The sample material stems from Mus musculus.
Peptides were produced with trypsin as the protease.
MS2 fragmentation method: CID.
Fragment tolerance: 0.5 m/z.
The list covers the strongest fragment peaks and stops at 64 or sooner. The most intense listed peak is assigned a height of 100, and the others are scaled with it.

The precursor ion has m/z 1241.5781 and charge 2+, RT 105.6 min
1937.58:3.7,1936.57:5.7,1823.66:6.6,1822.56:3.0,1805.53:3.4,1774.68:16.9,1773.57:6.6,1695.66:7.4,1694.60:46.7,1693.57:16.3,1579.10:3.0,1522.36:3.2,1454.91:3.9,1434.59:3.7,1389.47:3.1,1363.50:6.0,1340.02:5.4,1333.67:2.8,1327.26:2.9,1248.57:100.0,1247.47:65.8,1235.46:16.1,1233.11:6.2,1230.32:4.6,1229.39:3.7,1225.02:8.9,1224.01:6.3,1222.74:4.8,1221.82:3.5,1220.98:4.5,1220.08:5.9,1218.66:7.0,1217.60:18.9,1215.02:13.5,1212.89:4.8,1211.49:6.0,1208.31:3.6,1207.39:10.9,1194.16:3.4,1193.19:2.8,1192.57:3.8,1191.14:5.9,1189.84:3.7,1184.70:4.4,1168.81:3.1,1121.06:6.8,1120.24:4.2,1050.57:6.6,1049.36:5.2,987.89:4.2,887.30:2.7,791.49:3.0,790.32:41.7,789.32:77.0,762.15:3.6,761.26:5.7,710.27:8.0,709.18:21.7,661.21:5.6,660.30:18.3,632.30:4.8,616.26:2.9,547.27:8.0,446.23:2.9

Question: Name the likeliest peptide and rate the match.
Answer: (+229.16)-DTTLEPYADPYYDYEIER, probability 0.99

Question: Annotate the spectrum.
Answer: 446.23 = b(2); 547.27 = b(3); 632.30 = a(4); 660.30 = b(4); 661.21 = b(4) 13C; 709.18 = y(5); 710.27 = y(5) 13C; 761.26 = a(5); 789.32 = b(5); 790.32 = b(5) 13C; 1049.36 = b(7); 1207.39 = a(9); 1217.60 = b(9)-H2O; 1218.66 = b(9)-H2O 13C; 1229.39 = y(9)-H2O; 1235.46 = b(9); 1247.47 = y(9); 1693.57 = y(13); 1773.57 = b(13); 1822.56 = y(14)